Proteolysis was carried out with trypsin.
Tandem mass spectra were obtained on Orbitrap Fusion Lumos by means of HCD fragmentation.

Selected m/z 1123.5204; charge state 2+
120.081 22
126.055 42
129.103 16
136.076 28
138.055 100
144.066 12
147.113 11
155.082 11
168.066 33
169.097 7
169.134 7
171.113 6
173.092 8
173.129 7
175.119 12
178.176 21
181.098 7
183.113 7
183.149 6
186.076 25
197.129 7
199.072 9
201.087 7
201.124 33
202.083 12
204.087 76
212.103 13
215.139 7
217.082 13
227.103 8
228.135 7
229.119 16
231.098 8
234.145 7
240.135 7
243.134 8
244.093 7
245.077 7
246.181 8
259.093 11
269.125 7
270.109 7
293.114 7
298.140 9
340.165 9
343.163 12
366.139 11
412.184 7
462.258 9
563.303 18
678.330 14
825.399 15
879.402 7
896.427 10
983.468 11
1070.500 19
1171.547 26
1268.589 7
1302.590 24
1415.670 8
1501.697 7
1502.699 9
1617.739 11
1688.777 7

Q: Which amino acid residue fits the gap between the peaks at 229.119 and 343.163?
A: The gap amounts to 114.044; the matching residue is asparagine (N) at residue mass 114.043.

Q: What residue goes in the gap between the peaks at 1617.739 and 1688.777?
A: Gap of 71.038 observed, consistent with residue mass 71.037 for alanine (A).

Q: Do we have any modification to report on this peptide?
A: Yes, report deamidation on Q19.

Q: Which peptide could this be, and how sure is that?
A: DLNSQADSLMTSSAFDTSQ[+0.9840]VK [95%]

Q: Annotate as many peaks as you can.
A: [(147.113, "y1"), (246.181, "y2"), (462.258, "y4"), (563.303, "y5"), (678.330, "y6"), (825.399, "y7"), (983.468, "y9"), (1070.500, "y10"), (1171.547, "y11"), (1302.590, "y12"), (1415.670, "y13"), (1502.699, "y14"), (1617.739, "y15"), (1688.777, "y16"), (229.119, "b2"), (343.163, "b3"), (129.103, "y1-H2O"), (879.402, "y8-NH3"), (412.184, "b4-H2O"), (201.124, "a2"), (120.081, "imm(F)")]

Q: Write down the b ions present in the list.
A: b2 and b3.

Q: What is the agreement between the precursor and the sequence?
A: The m/z should be 1123.5101 in theory, so the error is +9.2 ppm.